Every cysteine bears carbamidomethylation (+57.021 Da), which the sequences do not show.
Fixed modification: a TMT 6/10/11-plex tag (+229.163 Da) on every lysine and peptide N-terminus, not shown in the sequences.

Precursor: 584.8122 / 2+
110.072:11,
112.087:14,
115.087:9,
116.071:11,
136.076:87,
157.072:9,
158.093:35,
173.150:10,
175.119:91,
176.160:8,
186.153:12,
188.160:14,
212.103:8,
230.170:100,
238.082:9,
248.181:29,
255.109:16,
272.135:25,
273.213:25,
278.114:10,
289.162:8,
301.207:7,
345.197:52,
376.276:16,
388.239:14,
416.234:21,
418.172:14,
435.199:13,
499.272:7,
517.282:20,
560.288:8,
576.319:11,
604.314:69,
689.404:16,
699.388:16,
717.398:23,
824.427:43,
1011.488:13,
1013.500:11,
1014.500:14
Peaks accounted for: [(175.119, "y1"), (289.162, "y2"), (824.427, "y7"), (345.197, "b1"), (416.234, "b2"), (517.282, "b3"), (604.314, "b4"), (717.398, "b5"), (158.093, "y1-NH3"), (272.135, "y2-NH3"), (435.199, "y3-NH3"), (499.272, "b3-H2O"), (699.388, "b5-H2O"), (388.239, "a2"), (576.319, "a4"), (689.404, "a5"), (278.114, "int(YN)"), (112.087, "imm. R-NH3"), (136.076, "imm. Y"), (230.170, "intact tag")]
ID: DATSIYNR
Chance of being right: 99%
Mods: only the fixed ones
Calculated mass: 1167.6087 Da
Error: +1.0 ppm
Share of listed intensity explained: 73%
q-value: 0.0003
Measured neutral mass: 1167.610 Da
Order not fixed by the main ion series: none

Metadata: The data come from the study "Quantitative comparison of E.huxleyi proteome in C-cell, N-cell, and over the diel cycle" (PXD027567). The origin of the sample is Emiliania huxleyi. Quantitative TMT proteomics of whole-cell Emiliania huxleyi proteome over a 24 hour light/dark cycle, and comparing calcifying C-cells with non-calcifying N-cells. The design samples time points across the diel cycle. Proteins were digested with trypsin. Spectra were acquired by HCD fragmentation; the instrument was Q Exactive HF.